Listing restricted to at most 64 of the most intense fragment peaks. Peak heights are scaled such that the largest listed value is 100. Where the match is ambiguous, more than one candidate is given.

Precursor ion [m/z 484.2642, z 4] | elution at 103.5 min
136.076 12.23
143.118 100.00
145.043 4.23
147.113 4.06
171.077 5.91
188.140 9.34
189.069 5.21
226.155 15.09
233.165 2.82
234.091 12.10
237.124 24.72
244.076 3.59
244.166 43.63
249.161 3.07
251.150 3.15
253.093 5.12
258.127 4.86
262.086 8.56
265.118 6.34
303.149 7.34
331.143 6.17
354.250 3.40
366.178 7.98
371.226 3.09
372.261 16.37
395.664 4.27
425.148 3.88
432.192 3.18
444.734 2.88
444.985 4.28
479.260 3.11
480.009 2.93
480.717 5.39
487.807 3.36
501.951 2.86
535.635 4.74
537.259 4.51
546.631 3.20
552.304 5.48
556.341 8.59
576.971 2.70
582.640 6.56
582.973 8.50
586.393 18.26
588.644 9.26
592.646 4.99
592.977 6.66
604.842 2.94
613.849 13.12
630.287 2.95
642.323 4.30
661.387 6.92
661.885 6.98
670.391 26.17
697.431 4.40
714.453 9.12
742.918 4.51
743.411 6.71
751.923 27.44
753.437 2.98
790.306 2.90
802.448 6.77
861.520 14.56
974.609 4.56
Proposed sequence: [Carbamidomethyl]-IC[Carbamidomethyl]TYIDHLFQTIKPK
Match probability: 0.80
Neutral mass: 1933.028 Da
Peak labels: 147.11 = y1 +K | 244.17 = y2 +P | 372.26 = y3 +K | 586.39 = y5 +TI | 714.45 = y6 +Q | 861.52 = y7 +F | 974.61 = y8 +L | 487.81 = y8²⁺ | 556.34 = y9²⁺ +H | 371.23 = y9³⁺ | 613.85 = y10²⁺ +D | 670.39 = y11²⁺ +I | 751.92 = y12²⁺ +Y | 802.45 = y13²⁺ +T | 588.64 = y14³⁺ +C[Carbamidomethyl] | 331.14 = b2 +[Carbamidomethyl]-IC[Carbamidomethyl] | 432.19 = b3 +T | 480.72 = b7²⁺ | 537.26 = b8²⁺ +L | 226.16 = y2-H2O | 354.25 = y3-H2O | 697.43 = y6-NH3 | 604.84 = y10-H2O²⁺ | 661.39 = y11-H2O²⁺ | 742.92 = y12-H2O²⁺ | 743.41 = y12-NH3²⁺ | 143.12 = a1 | 303.15 = a2 | 480.01 = precursor-NH3⁴⁺ | 234.09 = int. C[Carbamidomethyl]T-CO | 237.12 = int. TY-CO | 244.08 = int. C[Carbamidomethyl]T-H2O | 251.15 = int. HL | 253.09 = int. DH | 262.09 = int. C[Carbamidomethyl]T | 265.12 = int. TY | 366.18 = int. IDH | 425.15 = int. C[Carbamidomethyl]TY | 479.26 = int. IDHL | 136.08 = imm(Y) | 661.89 = y11-H2O²⁺ M+1

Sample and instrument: The analysed material came from Saccharomyces cerevisiae. The sample: treatment: anti-FLAG pull-down (bait Xrn1-FLAG); extract: SDS-PAGE in-gel tryptic digest. The proteins had been digested by trypsin. Setup: Q Exactive, HCD.